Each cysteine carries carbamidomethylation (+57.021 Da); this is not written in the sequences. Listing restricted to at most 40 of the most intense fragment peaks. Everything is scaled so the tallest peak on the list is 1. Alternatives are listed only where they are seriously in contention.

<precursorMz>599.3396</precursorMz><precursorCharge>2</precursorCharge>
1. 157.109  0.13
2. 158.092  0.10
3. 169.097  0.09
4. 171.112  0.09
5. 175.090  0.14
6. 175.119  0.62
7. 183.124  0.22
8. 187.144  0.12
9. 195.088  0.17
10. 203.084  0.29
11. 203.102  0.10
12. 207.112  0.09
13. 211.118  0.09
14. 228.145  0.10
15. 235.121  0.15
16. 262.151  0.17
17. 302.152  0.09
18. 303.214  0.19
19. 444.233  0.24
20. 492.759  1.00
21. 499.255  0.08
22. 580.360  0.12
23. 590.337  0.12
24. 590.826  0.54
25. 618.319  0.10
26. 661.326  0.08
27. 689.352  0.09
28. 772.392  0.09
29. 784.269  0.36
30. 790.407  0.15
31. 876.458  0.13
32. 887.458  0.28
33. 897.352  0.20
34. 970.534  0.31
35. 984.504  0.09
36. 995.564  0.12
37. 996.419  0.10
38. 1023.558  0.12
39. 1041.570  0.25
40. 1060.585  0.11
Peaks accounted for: 175.12 (y1 +R); 618.32 (y6); 689.35 (y7 +A); 970.53 (y10 +PAL); 1041.57 (y11 +A); 228.15 (b2 +RA); 580.36 (b6); 1023.56 (b11); 157.11 (y1-H2O); 158.09 (y1-NH3); 211.12 (b2-NH3); 995.56 (a11); 590.34 (p-H2O(2+)); 590.83 (p-NH3(2+))
Top hit: RAPALALSGGER (0.90)
Chemical formula: C50H88N18O16
Calculated mass: 1196.6626 Da
Intensity explained: 37%
Organism: Ruegeria pomeroyi
Further peaks fit a co-eluting peptide: AMVISCCDSR, charge 2, m/z 599.75; its peaks: 203.08 (b2); 262.15 (y2); 302.15 (b3); 784.27 (y6); 897.35 (y7); 996.42 (y8)

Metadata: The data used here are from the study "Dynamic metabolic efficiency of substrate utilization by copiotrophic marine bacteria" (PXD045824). Species in the dataset: Alteromonas macleodii and Ruegeria pomeroyi DSS-3. The sample: strain: DSS-3; material: cells; medium: acetate. The proteins were cleaved with trypsin. MS/MS acquired on Orbitrap Fusion.